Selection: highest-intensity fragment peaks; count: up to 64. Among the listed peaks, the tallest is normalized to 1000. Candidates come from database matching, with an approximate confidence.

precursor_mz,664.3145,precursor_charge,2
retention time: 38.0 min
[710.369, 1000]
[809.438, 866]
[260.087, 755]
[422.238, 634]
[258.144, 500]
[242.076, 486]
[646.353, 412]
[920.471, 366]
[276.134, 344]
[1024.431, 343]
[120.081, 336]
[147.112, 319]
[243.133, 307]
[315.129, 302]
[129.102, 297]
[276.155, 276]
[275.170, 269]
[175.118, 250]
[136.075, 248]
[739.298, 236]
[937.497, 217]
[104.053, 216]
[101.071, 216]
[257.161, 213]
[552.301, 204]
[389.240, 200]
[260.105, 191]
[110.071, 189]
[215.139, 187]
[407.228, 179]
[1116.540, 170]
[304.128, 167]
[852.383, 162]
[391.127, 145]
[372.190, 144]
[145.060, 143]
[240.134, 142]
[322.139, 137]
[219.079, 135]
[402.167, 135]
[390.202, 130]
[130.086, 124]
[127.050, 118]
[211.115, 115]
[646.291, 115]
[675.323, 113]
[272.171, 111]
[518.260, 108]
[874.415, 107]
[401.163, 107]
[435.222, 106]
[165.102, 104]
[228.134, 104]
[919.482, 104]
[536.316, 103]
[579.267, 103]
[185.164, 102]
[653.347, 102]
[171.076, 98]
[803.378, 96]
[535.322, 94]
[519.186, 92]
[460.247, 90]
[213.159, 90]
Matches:
- GSDMQVGTYIEK [almost certain, 99%]
Molecular formula: C56H90N14O21S | Monoisotopic mass: 1326.6126 Da | Intensity explained: 57% | Cleavages seen: 10 of 11 | Protein match: NADH-ubiquinone oxidoreductase 75 kDa subunit, mitochondrial (LOC116299210, A0A6P8I6V2) | Measured neutral mass: 1326.614 Da | Order not fixed by the main ion series: G1-S2
Peak labels:
  101.07 imm. Q
  104.05 imm. M
  127.05 b2-H2O
  129.10 y1-H2O
  130.09 y1-NH3
  136.08 imm. Y
  145.06 b2
  147.11 y1
  215.14 int. IE-CO
  228.13 int. QV
  242.08 b3-H2O
  243.13 int. IE
  258.14 y2-H2O
  260.09 b3
  260.11 int. MQ
  276.16 y2
  304.13 int. GTY-H2O
  322.14 int. GTY
  389.24 y3
  391.13 b4
  435.22 int. GTYI
  460.25 y8-H2O++
  519.19 b5
  552.30 y4
  653.35 y5
  710.37 y6
  809.44 y7
  919.48 y8-H2O
  920.47 y8-NH3
  937.50 y8

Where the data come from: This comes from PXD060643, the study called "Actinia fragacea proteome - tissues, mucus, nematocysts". The specimen is from Actinia fragacea. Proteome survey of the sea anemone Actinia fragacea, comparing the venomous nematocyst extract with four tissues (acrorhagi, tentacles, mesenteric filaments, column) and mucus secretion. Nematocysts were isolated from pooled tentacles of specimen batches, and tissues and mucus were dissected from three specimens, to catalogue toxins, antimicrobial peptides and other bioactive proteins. Conditions of this sample: material: nematocysts; extract: SDT buffer protein extract, trypsin digest. Protease: trypsin. The experiment used Q Exactive HF as its mass spectrometer.